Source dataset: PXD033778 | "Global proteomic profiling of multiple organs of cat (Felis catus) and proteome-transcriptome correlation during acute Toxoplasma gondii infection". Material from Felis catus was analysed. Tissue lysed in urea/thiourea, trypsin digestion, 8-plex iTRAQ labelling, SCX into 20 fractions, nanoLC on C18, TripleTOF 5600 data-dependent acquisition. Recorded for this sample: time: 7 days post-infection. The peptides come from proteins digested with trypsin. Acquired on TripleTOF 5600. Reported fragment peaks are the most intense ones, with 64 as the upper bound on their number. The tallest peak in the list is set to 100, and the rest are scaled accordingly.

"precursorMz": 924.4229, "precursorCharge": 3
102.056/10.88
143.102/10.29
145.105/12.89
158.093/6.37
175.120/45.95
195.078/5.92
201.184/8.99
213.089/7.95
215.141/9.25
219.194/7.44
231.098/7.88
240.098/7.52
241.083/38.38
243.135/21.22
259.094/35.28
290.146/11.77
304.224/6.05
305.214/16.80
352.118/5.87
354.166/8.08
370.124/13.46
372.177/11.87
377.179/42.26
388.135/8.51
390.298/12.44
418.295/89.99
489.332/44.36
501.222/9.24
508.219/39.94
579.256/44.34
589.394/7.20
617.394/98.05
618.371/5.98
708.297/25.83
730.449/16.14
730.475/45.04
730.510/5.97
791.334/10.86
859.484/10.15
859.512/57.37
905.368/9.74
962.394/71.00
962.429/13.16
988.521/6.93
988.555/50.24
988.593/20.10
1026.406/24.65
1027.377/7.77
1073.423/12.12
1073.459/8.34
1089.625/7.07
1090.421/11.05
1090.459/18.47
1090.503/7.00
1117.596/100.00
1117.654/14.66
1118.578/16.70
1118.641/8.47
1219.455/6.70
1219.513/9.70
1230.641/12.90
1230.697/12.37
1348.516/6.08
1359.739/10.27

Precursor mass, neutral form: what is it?
Neutral mass: 2770.247 Da; formula: (m/z − 1.00728) × 3.

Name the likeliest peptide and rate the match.
1) [+304.2054]-IAQLEEELEEEQGNM[+15.9949]EAMSDR: almost certain

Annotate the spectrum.
y1 at 175.12, y2 at 290.15, y3 at 377.18, y4 at 508.22, y5 at 579.26, y6 at 708.30, y9 at 1026.41, b1 at 418.30, b2 at 489.33, b3 at 617.39, b4 at 730.48, b5 at 859.51, b6 at 988.56, b7 at 1117.60, b8 at 1230.70, b9 at 1359.74, y1-NH3 at 158.09, y7-CH4SO at 791.33, y9-CH4SO at 962.39, y10-CH4SO at 1090.46, a1 at 390.30, a3 at 589.39, int(LE-CO) at 215.14, int(EE-CO) at 231.10, int(EE-H2O) at 241.08, int(LE) at 243.14, int(EE) at 259.09, int(LEE-H2O) at 354.17, int(EEE-H2O) at 370.12, int(LEE) at 372.18, int(EEE) at 388.14, int(LEEE) at 501.22, immonium E at 102.06, intact tag at 305.21

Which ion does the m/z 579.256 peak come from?
m/z 579.256 = y5; the last 5 residues (AMSDR), charge 1+.